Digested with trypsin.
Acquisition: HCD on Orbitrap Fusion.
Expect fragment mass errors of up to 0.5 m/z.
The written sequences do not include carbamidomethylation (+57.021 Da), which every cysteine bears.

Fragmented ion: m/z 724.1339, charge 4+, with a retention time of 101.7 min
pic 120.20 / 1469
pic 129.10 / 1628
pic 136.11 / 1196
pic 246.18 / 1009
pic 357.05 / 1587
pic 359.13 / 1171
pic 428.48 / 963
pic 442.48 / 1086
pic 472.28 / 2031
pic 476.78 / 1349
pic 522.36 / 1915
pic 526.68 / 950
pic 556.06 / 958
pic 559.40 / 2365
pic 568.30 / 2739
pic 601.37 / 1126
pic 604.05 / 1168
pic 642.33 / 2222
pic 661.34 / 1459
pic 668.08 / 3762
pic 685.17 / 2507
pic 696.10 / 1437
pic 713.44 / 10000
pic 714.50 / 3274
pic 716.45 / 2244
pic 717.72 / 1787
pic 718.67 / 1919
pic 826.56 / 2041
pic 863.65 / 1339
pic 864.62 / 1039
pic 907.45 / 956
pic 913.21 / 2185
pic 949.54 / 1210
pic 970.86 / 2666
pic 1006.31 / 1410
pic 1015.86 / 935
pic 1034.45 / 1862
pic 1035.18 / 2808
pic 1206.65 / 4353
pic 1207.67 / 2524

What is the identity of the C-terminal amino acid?
Arginine [R].

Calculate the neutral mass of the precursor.
Mass (neutral) 2892.506 Da, computed as (m/z − 1.00728) × 4.

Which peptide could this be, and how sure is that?
* DRAEGLALGADDYIVKPFVFDELLAR: 99%

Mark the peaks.
120.20  imm(F)
136.11  imm(Y)
246.18  y2
442.48  b9(2+)
472.28  b4 or y4
601.37  y5
604.05  y10(2+)
642.33  b6
668.08  y11(2+)
713.44  b7
714.50  b7 13C
716.45  y6
717.72  y12(2+)
826.56  b8
863.65  y7
907.45  b25(3+)
913.21  y15(2+)
970.86  y16(2+)
1006.31  y17(2+)
1034.45  y18(2+)
1206.65  y10
1207.67  y10 13C